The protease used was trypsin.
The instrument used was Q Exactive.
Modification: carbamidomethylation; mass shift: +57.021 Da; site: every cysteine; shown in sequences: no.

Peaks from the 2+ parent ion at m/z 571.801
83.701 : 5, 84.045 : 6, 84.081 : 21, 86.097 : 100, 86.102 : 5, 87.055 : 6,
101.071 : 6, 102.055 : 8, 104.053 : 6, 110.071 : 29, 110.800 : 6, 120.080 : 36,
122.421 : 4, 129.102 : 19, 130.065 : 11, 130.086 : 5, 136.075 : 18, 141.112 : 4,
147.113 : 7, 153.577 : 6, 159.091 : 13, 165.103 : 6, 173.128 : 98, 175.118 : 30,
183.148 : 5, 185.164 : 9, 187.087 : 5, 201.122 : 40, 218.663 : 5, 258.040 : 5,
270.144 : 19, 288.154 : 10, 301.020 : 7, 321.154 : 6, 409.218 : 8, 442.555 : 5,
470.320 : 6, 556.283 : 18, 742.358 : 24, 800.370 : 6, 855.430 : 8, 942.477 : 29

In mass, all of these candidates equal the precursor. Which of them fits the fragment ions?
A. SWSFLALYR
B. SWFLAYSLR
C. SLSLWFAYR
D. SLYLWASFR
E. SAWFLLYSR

Answer: C
Compare the matched b and y ions: 1 for A, 1 for B, 7 for C, 4 for D and 1 for E.

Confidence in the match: confident, 99%
Explained peaks: 86.10 = immonium L/I, 120.08 = immonium F, 136.08 = immonium Y, 159.09 = immonium W, 173.13 = a2, 175.12 = y1, 201.12 = b2, 270.14 = b3-H2O, 288.15 = b3, 321.15 = y2-NH3, 409.22 = y3, 556.28 = y4, 742.36 = y5, 942.48 = y7